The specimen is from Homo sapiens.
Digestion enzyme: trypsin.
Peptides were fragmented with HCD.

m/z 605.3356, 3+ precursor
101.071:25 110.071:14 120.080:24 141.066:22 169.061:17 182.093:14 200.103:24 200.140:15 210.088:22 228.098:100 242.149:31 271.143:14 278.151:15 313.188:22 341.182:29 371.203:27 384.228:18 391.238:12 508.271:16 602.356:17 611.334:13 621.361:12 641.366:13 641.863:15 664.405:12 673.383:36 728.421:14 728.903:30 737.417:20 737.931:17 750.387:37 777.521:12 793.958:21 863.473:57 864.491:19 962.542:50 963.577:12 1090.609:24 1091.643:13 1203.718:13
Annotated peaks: 101.071 immonium Q, 110.071 immonium H, 200.103 a2, 210.088 b2-H2O, 228.098 b2, 242.149 internal LQ, 271.143 internal QAA, 313.188 a3, 341.182 b3, 371.203 y3, 508.271 y4, 602.356 y10++, 673.383 y12++, 728.421 y13-H2O++, 728.903 y13-NH3++, 737.417 y13++, 750.387 y6, 793.958 y14++, 863.473 y7, 962.542 y8, 1090.609 y9
Best match: [Acetyl]-ANLQAALQVLELHHSK
Confidence: 0.99
Other candidates: none
Modified residues: acetylation on the N-terminus; Calculated mass: 1812.9846 Da; Precursor mass error: +0.2 ppm; Intensity explained: 69%; Bonds covered: 10 of 15; From protein: Vam6/Vps39-like protein (VPS39, Q96JC1); Position in protein: 766-781; Taxon: Homo sapiens; Precursor neutral mass: 1812.985 Da; Residues the ladder does not order: A1-N2, E11-L12, H14-K16